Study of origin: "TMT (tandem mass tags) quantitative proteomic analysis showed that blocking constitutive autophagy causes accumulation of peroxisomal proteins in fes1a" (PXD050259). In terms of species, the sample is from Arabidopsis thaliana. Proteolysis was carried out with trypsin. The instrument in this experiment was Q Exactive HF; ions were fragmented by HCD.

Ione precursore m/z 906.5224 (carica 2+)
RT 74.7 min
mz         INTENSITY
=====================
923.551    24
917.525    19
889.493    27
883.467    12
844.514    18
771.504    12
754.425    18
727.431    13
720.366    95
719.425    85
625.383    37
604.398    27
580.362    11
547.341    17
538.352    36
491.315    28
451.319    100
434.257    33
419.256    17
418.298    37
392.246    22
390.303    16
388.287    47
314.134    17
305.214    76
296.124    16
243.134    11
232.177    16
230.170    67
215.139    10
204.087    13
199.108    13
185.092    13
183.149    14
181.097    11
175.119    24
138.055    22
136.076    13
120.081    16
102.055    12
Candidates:
- (tmtpro)-LLNEDPVFEK(tmtpro), probability 0.50
- (tmtpro)-ILNEDPVFEK(tmtpro), probability 0.50
Mass alone cannot separate the I and L versions.
Measured neutral mass: 1811.030 Da
Annotated peaks under the best match:
* 451.319 = y1
* 580.362 = y2
* 727.431 = y3
* 923.551 = y5
* 418.298 = b1
* 889.493 = b5
* 390.303 = a1
* 102.055 = imm. E
* 120.081 = imm. F
* 305.214 = whole tag